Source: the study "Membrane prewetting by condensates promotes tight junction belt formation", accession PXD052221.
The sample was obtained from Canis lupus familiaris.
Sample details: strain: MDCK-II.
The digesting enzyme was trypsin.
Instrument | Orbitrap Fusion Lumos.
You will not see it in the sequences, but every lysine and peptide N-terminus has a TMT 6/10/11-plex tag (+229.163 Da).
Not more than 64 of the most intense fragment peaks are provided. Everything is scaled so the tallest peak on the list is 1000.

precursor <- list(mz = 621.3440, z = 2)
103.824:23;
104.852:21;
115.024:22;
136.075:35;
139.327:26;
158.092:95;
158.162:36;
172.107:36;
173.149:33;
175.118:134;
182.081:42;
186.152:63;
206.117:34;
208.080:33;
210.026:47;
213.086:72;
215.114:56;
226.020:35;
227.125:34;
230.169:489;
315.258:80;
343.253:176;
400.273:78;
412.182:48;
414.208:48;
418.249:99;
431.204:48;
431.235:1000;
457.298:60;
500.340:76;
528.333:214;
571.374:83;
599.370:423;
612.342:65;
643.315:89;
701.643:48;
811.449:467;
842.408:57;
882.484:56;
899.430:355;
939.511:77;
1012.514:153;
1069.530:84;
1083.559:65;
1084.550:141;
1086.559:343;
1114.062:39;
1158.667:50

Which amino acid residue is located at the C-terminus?
The residue is arginine (R).

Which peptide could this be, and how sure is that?
LGGAAPDAGAGR
Probability: 99%
Lower-ranked matches: none

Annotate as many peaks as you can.
y1-NH3 at 158.09; y1 at 175.12; PD internal at 213.09; y2-NH3 at 215.11; whole tag at 230.17; a1 at 315.26; b1 at 343.25; b2 at 400.27; PDAGA internal at 412.18; y5-NH3 at 414.21; y5 at 431.24; b3 at 457.30; a4 at 500.34; b4 at 528.33; a5 at 571.37; b5 at 599.37; prec-H2O++ at 612.34; y7 at 643.32; b7 at 811.45; y10 at 842.41; b8 at 882.48; y11 at 899.43; b9 at 939.51

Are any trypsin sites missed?
Count: 0.